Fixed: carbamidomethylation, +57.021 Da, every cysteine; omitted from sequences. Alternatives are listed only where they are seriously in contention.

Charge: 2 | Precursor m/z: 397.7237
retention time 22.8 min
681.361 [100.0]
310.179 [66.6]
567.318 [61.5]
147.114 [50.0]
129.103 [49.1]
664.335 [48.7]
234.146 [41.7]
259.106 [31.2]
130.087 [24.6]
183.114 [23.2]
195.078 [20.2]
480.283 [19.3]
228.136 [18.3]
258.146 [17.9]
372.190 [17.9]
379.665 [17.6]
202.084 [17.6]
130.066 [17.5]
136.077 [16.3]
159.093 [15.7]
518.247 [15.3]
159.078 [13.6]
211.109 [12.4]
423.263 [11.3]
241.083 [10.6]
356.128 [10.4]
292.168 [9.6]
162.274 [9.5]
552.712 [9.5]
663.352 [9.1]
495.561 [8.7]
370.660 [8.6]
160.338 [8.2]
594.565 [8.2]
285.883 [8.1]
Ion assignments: 147.114 y1 +K, 310.179 y2 +Y, 423.263 y3 +L, 480.283 y4 +G, 567.318 y5 +S, 681.361 y6 +N, 228.136 b2 +IN, 372.190 b4 +SG, 129.103 y1-18, 130.087 y1-17, 292.168 y2-18, 663.352 y6-18, 664.335 y6-17, 211.109 b2-17, 202.084 internal NS, 258.146 internal SGL, 259.106 internal NSG, 136.077 Y immonium
Putative peptide: INSGLYK
How sure: 99%
Mods: none | Formula: C36H59N9O11 | Intensity explained: 70% | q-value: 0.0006 | Observed mass: 793.433 Da | Stretches of unproven order: none

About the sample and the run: Peptides were generated by digestion with trypsin. Data were collected with HCD fragmentation on Orbitrap Exploris 480.